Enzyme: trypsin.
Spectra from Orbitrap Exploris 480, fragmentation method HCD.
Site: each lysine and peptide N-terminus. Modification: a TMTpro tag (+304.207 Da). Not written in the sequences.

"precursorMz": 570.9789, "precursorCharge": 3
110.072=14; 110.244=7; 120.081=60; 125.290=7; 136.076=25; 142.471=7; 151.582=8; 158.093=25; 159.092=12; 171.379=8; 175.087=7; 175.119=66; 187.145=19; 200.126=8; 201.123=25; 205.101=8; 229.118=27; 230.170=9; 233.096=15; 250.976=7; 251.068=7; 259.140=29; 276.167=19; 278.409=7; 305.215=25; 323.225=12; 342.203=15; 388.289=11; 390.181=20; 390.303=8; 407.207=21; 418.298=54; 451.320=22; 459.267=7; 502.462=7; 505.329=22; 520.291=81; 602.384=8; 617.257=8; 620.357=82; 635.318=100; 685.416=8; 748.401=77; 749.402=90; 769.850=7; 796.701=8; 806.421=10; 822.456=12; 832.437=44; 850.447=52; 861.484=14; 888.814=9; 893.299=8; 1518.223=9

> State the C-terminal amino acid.
Arginine, written R.

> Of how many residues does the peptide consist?
12 residues.

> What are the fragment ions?
  175.119 y1
  276.167 y2
  407.207 y3
  520.291 y4
  635.318 y5
  748.401 y6
  861.484 y7
  418.298 b1
  505.329 b2
  620.357 b3
  749.402 b4
  850.447 b5
  158.093 y1-NH3
  259.140 y2-NH3
  390.181 y3-NH3
  832.437 b5-H2O
  390.303 a1
  822.456 a5
  201.123 internal ID-CO
  205.101 internal MT-CO
  229.118 internal ID
  233.096 internal MT
  342.203 internal LID
  305.215 tag ion

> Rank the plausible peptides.
LSDETLIDIMTR (secure)

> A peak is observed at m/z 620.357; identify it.
m/z 620.357 = b3; the first 3 residues (LSD), charge 1+.

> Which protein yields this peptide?
Hexokinase-1 (HK1, P19367), residues 31 to 42.

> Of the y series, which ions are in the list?
y1, y2, y3, y4, y5, y6 and y7.

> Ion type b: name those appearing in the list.
b1, b2, b3, b4 and b5.